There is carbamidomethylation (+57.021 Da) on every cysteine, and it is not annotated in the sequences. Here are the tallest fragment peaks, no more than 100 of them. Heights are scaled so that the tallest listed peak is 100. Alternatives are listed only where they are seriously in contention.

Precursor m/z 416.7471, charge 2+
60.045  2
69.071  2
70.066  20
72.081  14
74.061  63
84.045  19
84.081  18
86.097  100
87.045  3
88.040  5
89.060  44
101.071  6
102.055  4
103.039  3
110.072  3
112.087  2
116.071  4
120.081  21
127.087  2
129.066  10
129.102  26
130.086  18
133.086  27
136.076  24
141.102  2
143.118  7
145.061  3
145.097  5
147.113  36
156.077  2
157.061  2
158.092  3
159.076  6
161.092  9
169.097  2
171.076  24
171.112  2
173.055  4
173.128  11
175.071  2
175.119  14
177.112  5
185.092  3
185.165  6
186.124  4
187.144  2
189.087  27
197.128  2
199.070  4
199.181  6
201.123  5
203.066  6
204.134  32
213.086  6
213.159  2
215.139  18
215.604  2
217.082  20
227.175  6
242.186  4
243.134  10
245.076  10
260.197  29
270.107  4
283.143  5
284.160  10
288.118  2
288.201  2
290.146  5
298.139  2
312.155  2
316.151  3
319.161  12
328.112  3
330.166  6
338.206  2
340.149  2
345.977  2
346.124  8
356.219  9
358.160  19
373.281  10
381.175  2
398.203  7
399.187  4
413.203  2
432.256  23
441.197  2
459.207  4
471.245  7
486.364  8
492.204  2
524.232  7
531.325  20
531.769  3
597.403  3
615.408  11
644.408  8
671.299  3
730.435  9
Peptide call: TDELIIK with an M+1 precursor - probable; else TSLVGSLR - unlikely
The fragments do not clearly separate these candidates.
Mods: none; Calculated monoisotopic mass: 830.4749 Da; Intensity explained: 46%; Bond coverage: 6 of 6; Residues the ladder does not order: none
Peak identities (first sequence):
86.097 imm(L/I)
74.061 a1
147.113 y1
260.197 y2
189.087 a2
129.102 y1-H2O
217.082 b2
358.160 internal DEL
84.045 imm(E-H2O)
84.081 imm(K-NH3)
130.086 y1-NH3
615.408 y5
373.281 y3
730.435 y6
356.219 internal ELI
346.124 b3
486.364 y4
471.245 internal DELI
88.040 imm(D)
242.186 y2-H2O
102.055 imm(E)
199.070 b2-H2O
459.207 b4
328.112 b3-H2O
597.403 y5-H2O
441.197 b4-H2O
338.206 internal ELI-H2O
340.149 internal DEL-H2O

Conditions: Organism of origin: Segatella baroniae B14. The sample: strain: B14; material: cells; medium: M2-B. Enzymatic digestion was performed using trypsin. Fragmentation by HCD; spectra measured on Q Exactive HF.